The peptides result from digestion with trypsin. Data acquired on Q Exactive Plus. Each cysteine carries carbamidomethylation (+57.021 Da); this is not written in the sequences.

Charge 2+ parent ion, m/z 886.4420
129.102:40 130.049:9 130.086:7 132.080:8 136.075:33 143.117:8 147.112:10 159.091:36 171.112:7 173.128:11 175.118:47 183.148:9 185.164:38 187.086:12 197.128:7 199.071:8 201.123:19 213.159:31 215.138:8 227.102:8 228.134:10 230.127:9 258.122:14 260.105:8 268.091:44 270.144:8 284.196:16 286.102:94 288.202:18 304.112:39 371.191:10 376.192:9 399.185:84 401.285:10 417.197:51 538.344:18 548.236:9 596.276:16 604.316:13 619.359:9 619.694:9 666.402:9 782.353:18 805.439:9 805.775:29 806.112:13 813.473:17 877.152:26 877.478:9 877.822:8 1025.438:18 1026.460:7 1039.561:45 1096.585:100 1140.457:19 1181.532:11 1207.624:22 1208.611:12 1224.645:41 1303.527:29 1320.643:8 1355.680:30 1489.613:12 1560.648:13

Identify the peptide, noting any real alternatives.
1) (+42.01)-SSSLMQGPEFQHILR (secure, 99%)

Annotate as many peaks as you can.
1096.585: y9 | 286.102: b3-H2O | 399.185: b4-H2O | 417.197: b4 | 175.118: y1 | 1039.561: y8 | 1224.645: y10 | 304.112: b3 | 1355.680: y11 | 1207.624: y10-NH3 | 201.123: int SL | 538.344: y4 | 288.202: y2 | 813.473: y6 | 604.316: y10-NH3++ | 173.128: int SL-CO | 401.285: y3 | 130.049: b1 | 548.236: b5 | 666.402: y5 | 199.071: b2-H2O | 260.105: int MQ | 227.102: int PE

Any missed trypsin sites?
There are none.